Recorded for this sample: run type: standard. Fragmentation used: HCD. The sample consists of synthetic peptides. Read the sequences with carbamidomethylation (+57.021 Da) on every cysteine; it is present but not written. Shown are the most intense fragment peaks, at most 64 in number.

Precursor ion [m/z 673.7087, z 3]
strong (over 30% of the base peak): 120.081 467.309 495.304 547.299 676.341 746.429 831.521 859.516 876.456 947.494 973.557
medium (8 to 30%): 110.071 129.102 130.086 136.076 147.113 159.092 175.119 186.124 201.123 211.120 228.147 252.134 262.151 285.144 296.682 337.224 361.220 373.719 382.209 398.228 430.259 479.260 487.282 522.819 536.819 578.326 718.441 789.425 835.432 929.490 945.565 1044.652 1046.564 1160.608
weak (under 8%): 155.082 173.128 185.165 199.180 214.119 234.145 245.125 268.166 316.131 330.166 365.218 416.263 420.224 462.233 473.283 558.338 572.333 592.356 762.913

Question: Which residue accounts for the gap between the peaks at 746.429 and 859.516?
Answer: The two peaks differ by 113.087; this matches leucine or isoleucine (L/I), residue mass 113.084.

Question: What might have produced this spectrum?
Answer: ARPGLPPGINVASLEWVSR
Probability: 0.99

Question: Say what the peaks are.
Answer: 155.082 -> int PG; 159.092 -> imm W; 173.128 -> int SL-CO; 175.119 -> y1; 186.124 -> int NV-CO; 201.123 -> int SL; 211.120 -> b2-NH3; 214.119 -> int NV; 228.147 -> b2; 245.125 -> y2-NH3; 252.134 -> int PPG; 262.151 -> y2; 268.166 -> int PGL; 296.682 -> b6^2; 316.131 -> int EW; 330.166 -> int SLE; 361.220 -> y3; 365.218 -> int PGLP; 373.719 -> b8^2; 382.209 -> int PGIN; 430.259 -> b9^2; 467.309 -> a5; 479.260 -> int PPGIN; 487.282 -> b10^2; 495.304 -> b5; 536.819 -> b11^2; 547.299 -> y4; 572.333 -> b12^2; 578.326 -> int PPGINV; 592.356 -> b6; 676.341 -> y5; 746.429 -> b8; 762.913 -> y14^2; 789.425 -> y6; 831.521 -> a9; 859.516 -> b9; 876.456 -> y7; 929.490 -> y8-H2O; 945.565 -> a10; 947.494 -> y8; 973.557 -> b10; 1046.564 -> y9; 1160.608 -> y10